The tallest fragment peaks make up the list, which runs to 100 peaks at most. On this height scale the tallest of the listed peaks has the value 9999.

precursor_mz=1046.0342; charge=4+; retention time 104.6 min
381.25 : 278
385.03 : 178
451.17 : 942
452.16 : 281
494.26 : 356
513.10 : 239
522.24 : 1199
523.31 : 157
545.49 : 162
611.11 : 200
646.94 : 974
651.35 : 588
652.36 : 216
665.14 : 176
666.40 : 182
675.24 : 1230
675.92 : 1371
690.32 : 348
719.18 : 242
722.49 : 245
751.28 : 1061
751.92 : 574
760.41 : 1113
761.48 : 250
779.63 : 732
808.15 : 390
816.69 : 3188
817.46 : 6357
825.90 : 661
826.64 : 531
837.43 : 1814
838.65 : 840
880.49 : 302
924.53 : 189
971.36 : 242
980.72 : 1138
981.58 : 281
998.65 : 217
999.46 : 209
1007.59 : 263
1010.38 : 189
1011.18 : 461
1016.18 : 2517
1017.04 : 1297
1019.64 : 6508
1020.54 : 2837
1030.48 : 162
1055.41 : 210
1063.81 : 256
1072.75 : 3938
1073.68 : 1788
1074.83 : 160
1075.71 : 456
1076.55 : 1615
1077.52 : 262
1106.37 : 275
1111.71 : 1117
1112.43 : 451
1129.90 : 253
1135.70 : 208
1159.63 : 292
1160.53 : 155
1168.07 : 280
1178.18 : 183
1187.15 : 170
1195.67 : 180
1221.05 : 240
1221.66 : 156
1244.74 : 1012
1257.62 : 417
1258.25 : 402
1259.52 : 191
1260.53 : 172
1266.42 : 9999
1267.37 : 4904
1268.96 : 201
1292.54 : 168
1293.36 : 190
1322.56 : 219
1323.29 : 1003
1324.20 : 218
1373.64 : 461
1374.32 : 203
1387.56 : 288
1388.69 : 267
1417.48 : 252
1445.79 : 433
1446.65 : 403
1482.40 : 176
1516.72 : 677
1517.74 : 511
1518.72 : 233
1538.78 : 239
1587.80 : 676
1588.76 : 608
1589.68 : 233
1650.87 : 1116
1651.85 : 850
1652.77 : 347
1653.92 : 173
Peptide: (tmtpro)-NEAAM(ox)PTADAGSTLPVIAIPGIM(ox)EDELEQTGAEAK(tmtpro), probability 0.98
PTMs: a TMTpro tag on the N-terminus, oxidation on M5, oxidation on M23 and a TMTpro tag on K35
Formula: C166[13C]14H296N40[15N]4O64S2
Monoisotopic mass: 4180.1053 Da
Share of listed intensity explained: 43%
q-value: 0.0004
Protein: A-kinase anchor protein 8 (Akap8, Q9DBR0)
Protein positions: 648-682
Organism: Mus musculus
Neutral mass: 4180.108 Da
Residues whose order the peaks leave open: N1-A4, P6-A8, D9-A10, S12-L14, P15-V16, P20-Q29, T30-G31
Peaks accounted for: y1+ 451.17 | y1+ isotope 452.16 | y2+ 522.24 | y2+ isotope 523.31 | b10++ 646.94 | y3+ 651.35 | y3+ isotope 652.36 | b11++ 675.24 | b4+ 690.32 | y4+ 722.49 | b5+ 837.43 | y6+ 880.49 | b17++ 980.72 | b18++ 1016.18 | y16++ 1019.64 | b19++ 1072.75 | b8+ 1106.37 | y18++ 1111.71 | y19++ 1168.07 | y21++ 1266.42 | b14+ 1650.87 | b14+ isotope 1651.85

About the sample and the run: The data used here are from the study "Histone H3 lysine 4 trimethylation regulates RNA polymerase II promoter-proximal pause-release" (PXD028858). The sample is from Mus musculus. Sample details: strain: E14 embryonic stem cells, DPY30-mAID; material: cells; extract: immunoprecipitate; mixed conditions: vehicle (DMSO) 0 h and auxin 8 h; anti-RNA polymerase II and IgG control pull-downs. Protease for the digest: trypsin. How were the spectra acquired? On Orbitrap Fusion Lumos, using CID. Fragment m/z values are accurate only to about 0.5.